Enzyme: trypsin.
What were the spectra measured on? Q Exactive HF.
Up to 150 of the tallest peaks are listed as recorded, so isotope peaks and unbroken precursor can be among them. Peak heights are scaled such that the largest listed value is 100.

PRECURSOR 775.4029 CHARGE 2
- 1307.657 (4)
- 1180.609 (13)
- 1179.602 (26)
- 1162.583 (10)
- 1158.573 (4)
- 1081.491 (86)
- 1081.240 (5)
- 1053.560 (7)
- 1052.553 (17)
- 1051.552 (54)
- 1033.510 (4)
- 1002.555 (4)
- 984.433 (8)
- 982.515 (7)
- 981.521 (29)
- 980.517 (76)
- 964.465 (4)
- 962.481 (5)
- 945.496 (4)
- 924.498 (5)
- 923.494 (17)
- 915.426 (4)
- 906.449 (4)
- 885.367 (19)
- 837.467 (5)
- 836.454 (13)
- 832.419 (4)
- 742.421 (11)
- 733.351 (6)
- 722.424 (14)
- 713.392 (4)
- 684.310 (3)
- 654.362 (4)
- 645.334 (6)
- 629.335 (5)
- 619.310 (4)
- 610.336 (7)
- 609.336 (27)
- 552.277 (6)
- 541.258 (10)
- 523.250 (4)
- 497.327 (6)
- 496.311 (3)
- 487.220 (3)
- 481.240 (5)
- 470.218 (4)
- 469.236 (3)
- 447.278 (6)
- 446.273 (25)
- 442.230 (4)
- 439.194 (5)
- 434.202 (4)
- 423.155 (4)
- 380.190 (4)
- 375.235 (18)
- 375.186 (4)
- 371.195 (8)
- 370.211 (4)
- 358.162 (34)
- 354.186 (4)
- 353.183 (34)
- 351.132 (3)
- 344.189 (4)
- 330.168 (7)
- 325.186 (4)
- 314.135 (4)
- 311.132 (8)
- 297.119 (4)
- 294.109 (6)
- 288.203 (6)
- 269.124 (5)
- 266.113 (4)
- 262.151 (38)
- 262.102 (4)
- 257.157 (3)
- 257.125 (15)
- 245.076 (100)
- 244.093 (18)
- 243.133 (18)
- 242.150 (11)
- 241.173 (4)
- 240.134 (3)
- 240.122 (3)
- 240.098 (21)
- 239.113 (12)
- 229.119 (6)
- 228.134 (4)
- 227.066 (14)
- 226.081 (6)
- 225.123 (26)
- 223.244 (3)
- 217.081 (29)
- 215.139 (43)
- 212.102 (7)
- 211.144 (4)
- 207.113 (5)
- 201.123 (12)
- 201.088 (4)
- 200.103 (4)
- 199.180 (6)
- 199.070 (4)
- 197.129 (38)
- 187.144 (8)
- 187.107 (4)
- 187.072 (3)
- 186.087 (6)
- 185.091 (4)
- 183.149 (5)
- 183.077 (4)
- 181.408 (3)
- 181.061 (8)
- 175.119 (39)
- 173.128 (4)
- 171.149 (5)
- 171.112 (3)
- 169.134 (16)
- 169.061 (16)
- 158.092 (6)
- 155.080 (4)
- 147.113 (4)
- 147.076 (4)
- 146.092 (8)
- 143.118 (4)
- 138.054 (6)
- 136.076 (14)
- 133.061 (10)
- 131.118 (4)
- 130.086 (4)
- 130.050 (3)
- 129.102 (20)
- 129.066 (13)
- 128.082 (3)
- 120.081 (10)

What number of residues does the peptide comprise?
14 amino acid residues.

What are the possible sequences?
ELQQAGSNLYASIR (very high, 99%)

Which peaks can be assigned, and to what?
y9 at 980.517 | y10 at 1051.552 | a2 at 215.139 | y1 at 175.119 | b3-H2O at 353.183 | y9 iso1 at 981.521 | y5 at 609.336 | b2-H2O at 225.123 | y11 at 1179.602 | y4 at 446.273 | y3 at 375.235 | b2 at 243.133 | y8 at 923.494 | y10 iso1 at 1052.553 | QAG internal at 257.125 | y6 at 722.424 | imm. Y at 136.076 | y7 at 836.454 | y11 iso1 at 1180.609 | y11-NH3 at 1162.583 | b3 at 371.195 | y5 iso1 at 610.336 | y10 iso2 at 1053.560 | y1-NH3 at 158.092 | y4 iso1 at 447.278 | y12-H2O²⁺ at 645.334 | b5-H2O at 552.277 | y2 at 288.203 | b4-H2O at 481.240 | y8 iso1 at 924.498 | LQQ internal at 370.211 | b3-H2O iso1 at 354.186 | y12 at 1307.657

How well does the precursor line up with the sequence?
The theoretical m/z is 775.4021, which gives an error of +1.0 ppm.

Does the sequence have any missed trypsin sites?
No site was missed.